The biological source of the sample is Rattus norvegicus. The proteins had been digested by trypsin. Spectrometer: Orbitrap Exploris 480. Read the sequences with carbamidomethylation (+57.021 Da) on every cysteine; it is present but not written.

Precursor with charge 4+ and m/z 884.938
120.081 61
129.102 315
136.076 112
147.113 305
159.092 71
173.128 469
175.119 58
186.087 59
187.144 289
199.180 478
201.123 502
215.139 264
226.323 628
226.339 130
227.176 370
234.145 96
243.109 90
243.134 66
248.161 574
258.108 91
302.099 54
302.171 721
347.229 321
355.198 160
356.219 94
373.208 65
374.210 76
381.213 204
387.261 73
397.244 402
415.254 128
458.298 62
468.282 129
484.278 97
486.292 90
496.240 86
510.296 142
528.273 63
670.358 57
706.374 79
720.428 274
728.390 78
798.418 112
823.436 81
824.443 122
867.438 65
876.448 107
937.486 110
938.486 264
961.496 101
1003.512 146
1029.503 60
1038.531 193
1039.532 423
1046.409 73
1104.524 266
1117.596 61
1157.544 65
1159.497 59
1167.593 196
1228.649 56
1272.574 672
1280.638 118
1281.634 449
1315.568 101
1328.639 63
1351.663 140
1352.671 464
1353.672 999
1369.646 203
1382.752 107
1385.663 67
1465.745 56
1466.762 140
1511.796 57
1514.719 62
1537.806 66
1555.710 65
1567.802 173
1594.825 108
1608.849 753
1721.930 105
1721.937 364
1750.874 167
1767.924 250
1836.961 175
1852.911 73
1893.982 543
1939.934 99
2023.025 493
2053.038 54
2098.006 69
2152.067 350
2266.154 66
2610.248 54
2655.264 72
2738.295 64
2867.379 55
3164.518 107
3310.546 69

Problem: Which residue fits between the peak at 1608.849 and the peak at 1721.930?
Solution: They sit 113.081 apart, and that matches leucine or isoleucine (L/I) (residue mass 113.084).

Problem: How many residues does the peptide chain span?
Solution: It has 30 residues.

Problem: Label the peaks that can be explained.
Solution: 147.113: y1, 234.145: y2, 381.213: y3, 496.240: y4, 706.374: y6, 961.496: y9, 1117.596: y10, 373.208: y10+++, 1382.752: y12, 1511.796: y13, 1608.849: y14, 1721.930: y15, 1836.961: y16, 1893.982: y17, 2023.025: y18, 2152.067: y19, 2610.248: y23, 2738.295: y24, 2867.379: y25, 3310.546: y28, 227.176: b2, 356.219: b3, 484.278: b4, 670.358: b5, 1157.544: b9, 1272.574: b10, 1385.663: b11, 1514.719: b12, 129.102: y1-H2O, 938.486: y17-H2O++, 1003.512: y18-NH3++, 3164.518: y27-NH3, 2655.264: b22-H2O, 1328.639: b22-NH3++, 199.180: a2, 302.099: int. EGD, 120.081: imm F, 159.092: imm W

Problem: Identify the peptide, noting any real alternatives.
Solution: LLEQWEKDDDIEEGDLPEHKRPSAPIDFSK
Conf.: very strong, 99%

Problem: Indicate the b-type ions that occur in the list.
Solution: b2, b3, b4, b5, b9, b10, b11 and b12.

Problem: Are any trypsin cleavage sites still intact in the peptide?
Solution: 2, on the C-terminal side of K7 and K20.

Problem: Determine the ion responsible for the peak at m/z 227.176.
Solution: The peak at m/z 227.176 belongs to b2, i.e. the first 2 residues (LL), charge 1+.

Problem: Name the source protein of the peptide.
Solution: LRP chaperone MESD (Mesd, Q5U2R7), residues 57 to 86.